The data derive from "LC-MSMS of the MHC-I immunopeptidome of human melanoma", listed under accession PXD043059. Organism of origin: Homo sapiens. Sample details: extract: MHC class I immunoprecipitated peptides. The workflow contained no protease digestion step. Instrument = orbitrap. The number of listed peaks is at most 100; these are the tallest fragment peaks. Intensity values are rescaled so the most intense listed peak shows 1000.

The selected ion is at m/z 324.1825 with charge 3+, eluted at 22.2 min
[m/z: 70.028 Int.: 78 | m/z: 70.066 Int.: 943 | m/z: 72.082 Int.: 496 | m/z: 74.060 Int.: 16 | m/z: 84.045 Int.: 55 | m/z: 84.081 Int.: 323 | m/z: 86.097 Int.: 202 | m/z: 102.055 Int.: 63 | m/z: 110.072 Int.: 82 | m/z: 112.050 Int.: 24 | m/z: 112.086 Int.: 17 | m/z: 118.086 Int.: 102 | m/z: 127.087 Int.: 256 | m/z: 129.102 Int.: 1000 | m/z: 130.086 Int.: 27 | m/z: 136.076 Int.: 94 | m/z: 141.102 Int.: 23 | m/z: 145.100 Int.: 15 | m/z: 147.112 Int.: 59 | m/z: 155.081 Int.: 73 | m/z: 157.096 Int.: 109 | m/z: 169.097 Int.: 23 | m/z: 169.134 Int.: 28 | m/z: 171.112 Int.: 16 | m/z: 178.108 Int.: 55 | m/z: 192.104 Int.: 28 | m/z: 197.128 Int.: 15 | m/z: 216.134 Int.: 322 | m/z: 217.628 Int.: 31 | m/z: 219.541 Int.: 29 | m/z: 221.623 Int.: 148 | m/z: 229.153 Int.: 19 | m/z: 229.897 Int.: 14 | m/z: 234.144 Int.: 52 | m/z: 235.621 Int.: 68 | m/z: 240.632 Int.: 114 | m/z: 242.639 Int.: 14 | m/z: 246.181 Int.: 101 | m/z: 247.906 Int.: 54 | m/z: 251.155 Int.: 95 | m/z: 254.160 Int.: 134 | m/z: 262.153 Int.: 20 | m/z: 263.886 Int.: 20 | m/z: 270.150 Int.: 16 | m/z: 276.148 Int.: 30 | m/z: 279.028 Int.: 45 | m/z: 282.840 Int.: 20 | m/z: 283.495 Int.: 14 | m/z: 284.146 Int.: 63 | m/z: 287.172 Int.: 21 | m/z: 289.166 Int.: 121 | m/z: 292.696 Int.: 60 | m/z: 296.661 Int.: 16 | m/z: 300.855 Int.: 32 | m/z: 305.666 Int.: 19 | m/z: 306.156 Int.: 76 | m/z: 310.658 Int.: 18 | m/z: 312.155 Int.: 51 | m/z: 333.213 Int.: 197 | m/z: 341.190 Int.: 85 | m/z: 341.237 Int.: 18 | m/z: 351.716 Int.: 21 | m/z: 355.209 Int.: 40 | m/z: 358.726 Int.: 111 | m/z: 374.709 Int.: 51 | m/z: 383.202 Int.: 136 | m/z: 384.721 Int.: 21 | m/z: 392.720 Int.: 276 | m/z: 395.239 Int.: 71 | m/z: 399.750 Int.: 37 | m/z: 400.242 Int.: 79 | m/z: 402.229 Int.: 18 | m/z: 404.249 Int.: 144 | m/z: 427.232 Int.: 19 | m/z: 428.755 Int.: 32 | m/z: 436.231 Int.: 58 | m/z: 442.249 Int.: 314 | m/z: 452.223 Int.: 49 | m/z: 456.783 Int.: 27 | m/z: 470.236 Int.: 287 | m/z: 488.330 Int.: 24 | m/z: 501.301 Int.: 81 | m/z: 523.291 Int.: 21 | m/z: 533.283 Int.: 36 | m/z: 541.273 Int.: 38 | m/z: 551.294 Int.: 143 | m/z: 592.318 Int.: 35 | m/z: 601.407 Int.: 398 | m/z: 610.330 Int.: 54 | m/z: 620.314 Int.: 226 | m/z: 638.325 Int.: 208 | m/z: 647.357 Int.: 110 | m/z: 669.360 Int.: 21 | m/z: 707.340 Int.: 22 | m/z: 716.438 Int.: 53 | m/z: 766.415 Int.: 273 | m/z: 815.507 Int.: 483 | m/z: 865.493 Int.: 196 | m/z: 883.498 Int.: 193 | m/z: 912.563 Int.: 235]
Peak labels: 118.09 = y1; 246.18 = y2; 333.21 = y3; 404.25 = y4; 501.30 = y5; 251.16 = y5++; 883.50 = y8; 442.25 = y8++; 341.19 = b3; 470.24 = b4; 235.62 = b4++; 284.15 = b5++; 638.33 = b6; 427.23 = b8++; 229.15 = y2-NH3; 242.64 = y5-NH3++; 384.72 = y7-H2O++; 865.49 = y8-H2O; 452.22 = b4-H2O; 620.31 = b6-H2O; 310.66 = b6-H2O++; 707.34 = b7-H2O; 157.10 = a2; 610.33 = a6; 287.17 = ASK internal; 383.20 = PRE internal; 551.29 = PREPA internal; 70.07 = P immonium; 72.08 = V immonium; 84.05 = E-H2O immonium; 84.08 = K-NH3 immonium; 102.06 = E immonium; 112.09 = R-NH3 immonium
Peptide call: SPREPASKV (0.99)
Mods: none | Precursor mass error: +1.4 ppm | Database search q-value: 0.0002 | Taxon: Homo sapiens | Neutral mass: 969.526 Da | Residues the ladder does not order: P2-R3